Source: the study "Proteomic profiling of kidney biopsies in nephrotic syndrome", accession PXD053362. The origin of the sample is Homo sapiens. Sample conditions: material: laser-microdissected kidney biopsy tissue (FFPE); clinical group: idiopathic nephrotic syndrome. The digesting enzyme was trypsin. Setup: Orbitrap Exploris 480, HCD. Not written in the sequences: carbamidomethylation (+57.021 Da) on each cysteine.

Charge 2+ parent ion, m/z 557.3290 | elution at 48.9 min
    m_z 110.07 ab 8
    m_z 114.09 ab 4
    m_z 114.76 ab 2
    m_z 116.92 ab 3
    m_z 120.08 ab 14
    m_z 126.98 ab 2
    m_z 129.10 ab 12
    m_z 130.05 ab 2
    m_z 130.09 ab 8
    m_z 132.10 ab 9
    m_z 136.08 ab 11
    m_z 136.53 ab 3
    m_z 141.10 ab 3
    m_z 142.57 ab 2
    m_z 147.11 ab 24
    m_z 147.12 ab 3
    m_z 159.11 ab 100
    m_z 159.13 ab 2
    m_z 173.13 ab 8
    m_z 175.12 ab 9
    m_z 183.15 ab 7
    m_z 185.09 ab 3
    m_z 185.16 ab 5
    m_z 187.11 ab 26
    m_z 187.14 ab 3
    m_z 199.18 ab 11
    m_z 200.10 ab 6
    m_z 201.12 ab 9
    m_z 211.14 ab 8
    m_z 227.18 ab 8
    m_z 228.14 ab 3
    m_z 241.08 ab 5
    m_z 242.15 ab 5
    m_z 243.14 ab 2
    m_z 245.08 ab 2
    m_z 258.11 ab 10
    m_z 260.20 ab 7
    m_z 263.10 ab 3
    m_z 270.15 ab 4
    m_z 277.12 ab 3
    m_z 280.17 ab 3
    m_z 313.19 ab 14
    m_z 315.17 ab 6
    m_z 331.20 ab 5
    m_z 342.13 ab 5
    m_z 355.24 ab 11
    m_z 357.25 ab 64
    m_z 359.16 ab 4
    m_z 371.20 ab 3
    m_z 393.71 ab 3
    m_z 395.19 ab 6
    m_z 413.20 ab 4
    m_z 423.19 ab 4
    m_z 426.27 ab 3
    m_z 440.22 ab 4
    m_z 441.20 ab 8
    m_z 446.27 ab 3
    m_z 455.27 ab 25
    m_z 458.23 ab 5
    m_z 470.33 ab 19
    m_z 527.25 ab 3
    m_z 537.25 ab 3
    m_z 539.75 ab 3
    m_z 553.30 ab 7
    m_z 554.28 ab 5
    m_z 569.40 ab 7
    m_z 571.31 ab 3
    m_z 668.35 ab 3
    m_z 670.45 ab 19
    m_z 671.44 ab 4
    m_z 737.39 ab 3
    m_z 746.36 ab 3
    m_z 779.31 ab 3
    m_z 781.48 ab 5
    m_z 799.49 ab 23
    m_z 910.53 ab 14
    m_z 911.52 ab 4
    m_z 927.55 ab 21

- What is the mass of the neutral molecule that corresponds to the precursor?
  The value is 1112.643 Da, the product of (m/z − 1.00728) and 2.

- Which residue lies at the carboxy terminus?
  Lysine (K)

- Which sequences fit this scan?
  SVQETVLPIK (confidence 99%)

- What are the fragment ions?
  159.11 a2
357.25 y3
187.11 b2
455.27 y8-H2O^2
147.11 y1
799.49 y7
927.55 y8
470.33 y4
670.45 y6
910.53 y8-NH3
129.10 y1-H2O
258.11 int(QE)
201.12 int(TV)
130.09 y1-NH3
173.13 int(TV-CO)
211.14 int(LP)
183.15 int(LP-CO)
260.20 y2
569.40 y5
315.17 b3
781.48 y7-H2O
458.23 int(VQET)
359.16 int(QET)
228.14 int(VQ)

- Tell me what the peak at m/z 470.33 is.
  m/z 470.33, ion y4, the last 4 residues (LPIK), charge 1+.